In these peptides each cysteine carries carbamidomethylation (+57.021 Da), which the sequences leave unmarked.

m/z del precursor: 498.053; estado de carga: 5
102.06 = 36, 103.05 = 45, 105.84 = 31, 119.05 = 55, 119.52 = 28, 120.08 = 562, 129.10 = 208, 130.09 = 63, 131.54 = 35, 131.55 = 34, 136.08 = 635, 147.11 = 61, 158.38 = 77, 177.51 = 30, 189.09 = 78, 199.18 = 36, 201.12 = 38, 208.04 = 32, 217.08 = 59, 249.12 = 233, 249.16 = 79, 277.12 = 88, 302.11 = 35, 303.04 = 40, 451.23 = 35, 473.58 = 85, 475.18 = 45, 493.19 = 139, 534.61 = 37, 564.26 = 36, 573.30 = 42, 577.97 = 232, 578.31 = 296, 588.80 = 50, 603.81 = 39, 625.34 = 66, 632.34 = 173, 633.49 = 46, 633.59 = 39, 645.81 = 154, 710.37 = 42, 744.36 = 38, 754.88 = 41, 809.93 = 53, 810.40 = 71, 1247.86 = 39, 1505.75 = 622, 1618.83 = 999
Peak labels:
mz,ion
102.06,Imm-E
120.08,Imm-F
129.10,y1-18
130.09,y1-17
136.08,Imm-Y
147.11,y1
189.09,int. ES-28
201.12,int. LS
217.08,int. ES
249.12,a2
277.12,b2
473.58,y12^3+
475.18,b4-18
493.19,b4
577.97,y15^3+
578.31,y15^3+ M+1
632.34,y16^3+
645.81,y11^2+
744.36,y13-18^2+
809.93,y14^2+
1505.75,y13
1618.83,y14
Peptide call: FESEVYILSKDEGGRHTPFFK (90%)
Chemical formula: C115H168N28O34
Theoretical neutral mass: 2485.2278 Da
Share of listed intensity explained: 81%
Source protein: Elongation factor Tu (tufA, P0A6N3)
Residues: 305-325
Measured neutral mass: 2485.229 Da

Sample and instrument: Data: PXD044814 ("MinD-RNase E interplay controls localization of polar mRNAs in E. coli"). The sample analysed here came from Escherichia coli. The study asks which proteins localize E. coli mRNAs to the cell poles. Polar transcripts tagged with MS2 binding sites, or an untagged binding-site control, were expressed in a minicell-producing strain. Proteins bound to MS2-GFP were pulled down from purified minicells with anti-GFP and identified by LC-MS/MS. Conditions of this sample: strain: chi1488 (minicell-producing); material: minicells (cell poles); extract: anti-GFP pull-down of MS2-GFP-bound RNA, on-bead tryptic digest. The protein sample was treated with trypsin for digestion. What were the spectra measured on? Q Exactive Plus. Fragment m/z values are singly charged equivalents where a charge could be assigned, and as recorded otherwise.